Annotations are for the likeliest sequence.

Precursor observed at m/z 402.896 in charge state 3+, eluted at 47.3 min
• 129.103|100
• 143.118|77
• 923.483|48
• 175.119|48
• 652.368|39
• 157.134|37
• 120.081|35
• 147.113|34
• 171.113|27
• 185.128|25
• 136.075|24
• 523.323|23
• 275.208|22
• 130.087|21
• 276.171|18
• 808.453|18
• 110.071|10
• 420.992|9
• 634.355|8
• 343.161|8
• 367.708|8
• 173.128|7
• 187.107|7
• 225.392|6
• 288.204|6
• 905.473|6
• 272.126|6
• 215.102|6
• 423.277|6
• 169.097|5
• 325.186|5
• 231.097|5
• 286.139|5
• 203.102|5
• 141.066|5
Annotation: 147.113 is y1 +K | 275.208 is y2 +K | 523.323 is y4 +TF | 652.368 is y5 +E | 808.453 is y7 +GV | 923.483 is y8 +D | 185.128 is b2 +IA | 129.103 is y1-H2O | 130.087 is y1-NH3 | 634.355 is y5-H2O | 367.708 is y6-NH3²⁺ | 905.473 is y8-H2O | 157.134 is a2 | 143.118 is int AV-CO | 171.113 is int AV | 187.107 is int VD-CO | 203.102 is int ET-CO | 215.102 is int VD | 231.097 is int ET | 272.126 is int VDG | 276.171 is int FK | 286.139 is int AVD | 343.161 is int AVDG | 120.081 is F immonium
ID: IAVDGVETFKK
ID confidence: very high
Elemental formula: C55H91N13O17 | Calculated mass: 1205.6656 Da | Bonds covered: 7 of 10 | Measured neutral mass: 1205.666 Da | Order not shown by the fragments: I1-A2, G5-V6, T8-F9

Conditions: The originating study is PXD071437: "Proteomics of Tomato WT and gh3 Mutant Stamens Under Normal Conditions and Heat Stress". Organism: Solanum lycopersicum. Experimental condition: strain: Micro-Tom; material: stamens from 10 mm floral buds. Digestion protease: trypsin. The measurements were made on Q Exactive.